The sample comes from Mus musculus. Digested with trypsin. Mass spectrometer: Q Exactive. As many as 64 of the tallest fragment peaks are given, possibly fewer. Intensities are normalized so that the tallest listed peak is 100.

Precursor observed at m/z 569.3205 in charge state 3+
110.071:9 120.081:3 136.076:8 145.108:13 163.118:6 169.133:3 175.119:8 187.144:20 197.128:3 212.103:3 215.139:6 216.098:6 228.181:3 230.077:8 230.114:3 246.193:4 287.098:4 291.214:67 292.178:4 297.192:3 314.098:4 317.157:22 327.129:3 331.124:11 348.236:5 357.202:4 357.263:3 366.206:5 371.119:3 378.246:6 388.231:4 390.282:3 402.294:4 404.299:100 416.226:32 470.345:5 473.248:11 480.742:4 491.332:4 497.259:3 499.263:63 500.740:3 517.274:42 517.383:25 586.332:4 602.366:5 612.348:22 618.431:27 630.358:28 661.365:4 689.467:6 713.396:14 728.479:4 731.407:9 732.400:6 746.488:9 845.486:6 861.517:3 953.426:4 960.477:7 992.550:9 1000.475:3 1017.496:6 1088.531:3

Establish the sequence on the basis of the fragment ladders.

With a charge of 3+, the precursor at m/z 569.3205 amounts to 1704.940 Da as a neutral molecule.

y ladder, read from the C-terminal end, beginning with water plus a proton (19.018):
y1 291.214: +272.196 = K(+144.10)
y2 404.299: +113.085 = L/I
y3 517.383: +113.084 = L/I
y4 618.431: +101.048 = T
y5 689.467: +71.036 = A
y6 746.488: +57.021 = G
y7 861.517: +115.029 = D
Delta mass, final y ion to intact peptide (MH+): 844.43 = an unresolved gap

b-ion ladder, read starting at the N-terminus, from a single proton (1.007):
b2 317.157: +316.150 = possibly D + G, after taking off the terminal +144.10
b3 416.226: +99.069 = V
b4 517.274: +101.048 = T
b5 630.358: +113.084 = L/I
b6 731.407: +101.049 = T
b8 960.477: +229.070 = possibly D + N
b9 1017.496: +57.019 = G
b10 1088.531: +71.035 = A

From b 731.407, y 861.517 and the neutral mass: 114.03 = N

Together the steps give [gap 316.150]VTLTNDGATLLK(itraq4), with each open stretch written as its mass. Each L may be isoleucine.

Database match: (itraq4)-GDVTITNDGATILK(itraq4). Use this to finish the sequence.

The gap of 316.150 is (itraq4)-GD, calculated 316.150.
Whole peptide: calculated 1704.950 Da, measured 1704.940.

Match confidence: firm
Ion assignments: 291.214: y1 | 404.299: y2 | 517.383: y3 | 618.431: y4 | 689.467: y5 | 746.488: y6 | 861.517: y7 | 317.157: b2 | 416.226: b3 | 517.274: b4 | 630.358: b5 | 731.407: b6 | 960.477: b8 | 1017.496: b9 | 1088.531: b10 | 728.479: y6-H2O | 499.263: b4-H2O | 612.348: b5-H2O | 713.396: b6-H2O | 1000.475: b9-NH3 | 388.231: a3 | 602.366: a5 | 187.144: internal-TI-CO | 197.128: internal-TI-H2O | 212.103: internal-GAT-H2O | 215.139: internal-TI | 216.098: internal-TN | 230.077: internal-ND | 230.114: internal-GAT | 287.098: internal-NDG | 331.124: internal-TND | 145.108: tag ion